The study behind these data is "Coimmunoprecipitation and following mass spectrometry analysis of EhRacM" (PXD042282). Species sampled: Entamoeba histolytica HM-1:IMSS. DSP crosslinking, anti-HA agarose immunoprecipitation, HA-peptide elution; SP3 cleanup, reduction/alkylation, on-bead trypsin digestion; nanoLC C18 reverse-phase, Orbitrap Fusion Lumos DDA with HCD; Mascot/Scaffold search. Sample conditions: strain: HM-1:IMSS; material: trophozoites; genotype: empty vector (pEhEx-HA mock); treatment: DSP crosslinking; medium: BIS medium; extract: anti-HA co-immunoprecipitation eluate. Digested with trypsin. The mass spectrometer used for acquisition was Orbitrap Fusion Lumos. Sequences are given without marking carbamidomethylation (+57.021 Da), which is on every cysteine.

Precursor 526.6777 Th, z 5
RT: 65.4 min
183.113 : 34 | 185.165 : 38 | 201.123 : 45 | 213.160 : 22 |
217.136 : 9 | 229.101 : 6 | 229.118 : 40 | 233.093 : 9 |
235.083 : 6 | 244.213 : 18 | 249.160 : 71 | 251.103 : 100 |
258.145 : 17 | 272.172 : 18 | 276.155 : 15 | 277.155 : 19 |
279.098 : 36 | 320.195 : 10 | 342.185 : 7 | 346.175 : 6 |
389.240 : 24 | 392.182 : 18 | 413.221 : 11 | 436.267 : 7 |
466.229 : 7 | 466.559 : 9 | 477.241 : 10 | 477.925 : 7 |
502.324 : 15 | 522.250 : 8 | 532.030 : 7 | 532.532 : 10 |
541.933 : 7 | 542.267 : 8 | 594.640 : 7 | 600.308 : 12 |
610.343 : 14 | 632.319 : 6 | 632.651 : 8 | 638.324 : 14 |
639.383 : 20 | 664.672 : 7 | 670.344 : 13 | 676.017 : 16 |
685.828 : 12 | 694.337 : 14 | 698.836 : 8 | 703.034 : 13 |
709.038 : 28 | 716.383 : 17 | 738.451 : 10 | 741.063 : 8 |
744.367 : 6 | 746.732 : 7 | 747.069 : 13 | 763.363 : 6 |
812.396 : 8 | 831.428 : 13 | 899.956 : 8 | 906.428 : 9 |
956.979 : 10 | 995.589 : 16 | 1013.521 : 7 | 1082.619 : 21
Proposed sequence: LDYIVLNHTEPDHSGSLVHILEK
Certainty: 99%
Modifications: none; Molecular formula: C118H185N31O37; Precursor mass error: -1.0 ppm; Explained intensity: 41%; Protein: Type A flavoprotein, putative (EHI_096710, B1N2F9); Protein's organism: Entamoeba histolytica; Precursor neutral mass: 2628.352 Da; Order not fixed by the main ion series: L1-D2, T9-E10, P11-D12, G15-L17, E22-K23
Explained peaks:
183.113 : 34 <none> | 185.165 : 38 <none> | 201.123 : 45 <a2> | 213.160 : 22 <none> |
217.136 : 9 <none> | 229.101 : 6 <none> | 229.118 : 40 <b2> | 233.093 : 9 <none> |
235.083 : 6 <none> | 244.213 : 18 <none> | 249.160 : 71 <none> | 251.103 : 100 <none> |
258.145 : 17 <y2-H2O> | 272.172 : 18 <none> | 276.155 : 15 <y2> | 277.155 : 19 <none> |
279.098 : 36 <none> | 320.195 : 10 <y5++> | 342.185 : 7 <none> | 346.175 : 6 <none> |
389.240 : 24 <y3> | 392.182 : 18 <b3> | 413.221 : 11 <none> | 436.267 : 7 <none> |
466.229 : 7 <none> | 466.559 : 9 <none> | 477.241 : 10 <none> | 477.925 : 7 <y13+++> |
502.324 : 15 <y4> | 522.250 : 8 <none> | 532.030 : 7 <none> | 532.532 : 10 <none> |
541.933 : 7 <none> | 542.267 : 8 <none> | 594.640 : 7 <none> | 600.308 : 12 <y16+++> |
610.343 : 14 <y11++> | 632.319 : 6 <none> | 632.651 : 8 <none> | 638.324 : 14 <y17+++> |
639.383 : 20 <y5> | 664.672 : 7 <none> | 670.344 : 13 <none> | 676.017 : 16 <y18+++> |
685.828 : 12 <none> | 694.337 : 14 <none> | 698.836 : 8 <none> | 703.034 : 13 <none> |
709.038 : 28 <y19+++> | 716.383 : 17 <y13++> | 738.451 : 10 <y6> | 741.063 : 8 <none> |
744.367 : 6 <none> | 746.732 : 7 <y20+++> | 747.069 : 13 <y20+++ 13C> | 763.363 : 6 <none> |
812.396 : 8 <none> | 831.428 : 13 <y15++> | 899.956 : 8 <y16++> | 906.428 : 9 <none> |
956.979 : 10 <y17++> | 995.589 : 16 <y9> | 1013.521 : 7 <y18++> | 1082.619 : 21 <y10>